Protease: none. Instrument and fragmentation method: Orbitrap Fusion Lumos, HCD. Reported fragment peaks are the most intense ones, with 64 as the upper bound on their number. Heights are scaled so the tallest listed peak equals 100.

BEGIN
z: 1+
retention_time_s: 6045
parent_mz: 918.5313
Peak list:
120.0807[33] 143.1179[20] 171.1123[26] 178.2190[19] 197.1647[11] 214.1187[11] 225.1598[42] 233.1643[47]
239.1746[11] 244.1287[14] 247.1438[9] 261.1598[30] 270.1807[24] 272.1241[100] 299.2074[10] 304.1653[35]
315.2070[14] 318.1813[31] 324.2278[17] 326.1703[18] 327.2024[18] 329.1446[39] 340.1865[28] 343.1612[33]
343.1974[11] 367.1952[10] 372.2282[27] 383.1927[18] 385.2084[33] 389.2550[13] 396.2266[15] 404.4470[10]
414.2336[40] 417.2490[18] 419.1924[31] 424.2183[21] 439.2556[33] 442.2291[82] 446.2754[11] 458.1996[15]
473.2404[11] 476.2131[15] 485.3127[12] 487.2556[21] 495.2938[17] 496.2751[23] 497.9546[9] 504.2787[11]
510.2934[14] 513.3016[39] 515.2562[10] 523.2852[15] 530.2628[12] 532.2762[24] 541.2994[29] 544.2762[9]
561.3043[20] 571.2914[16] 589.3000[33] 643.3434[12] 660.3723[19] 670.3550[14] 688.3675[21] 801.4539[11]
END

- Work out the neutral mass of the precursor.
  917.524 Da; that is (m/z − 1.00728) times 1.

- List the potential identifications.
  - GLVDGVFLV, probability 99%

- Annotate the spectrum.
  272.1241: int VDG, 442.2291: b5+, 414.2336: a5+, 513.3016: a6+, 304.1653: int GVF, 120.0807: immonium F, 385.2084: b4+, 419.1924: int DGVF, 541.2994: b6+, 171.1123: b2+, 270.1807: b3+, 424.2183: b5-H2O+, 688.3675: b7+, 143.1179: a2+, 660.3723: a7+, 417.2490: int GVFL, 523.2852: b6-H2O+, 670.3550: b7-H2O+, 801.4539: b8+, 367.1952: b4-H2O+

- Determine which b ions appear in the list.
  b2, b3, b4, b5, b6, b7 and b8.

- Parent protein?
  Growth factor receptor-bound protein 14 (GRB14, Q14449), residues 457 to 465.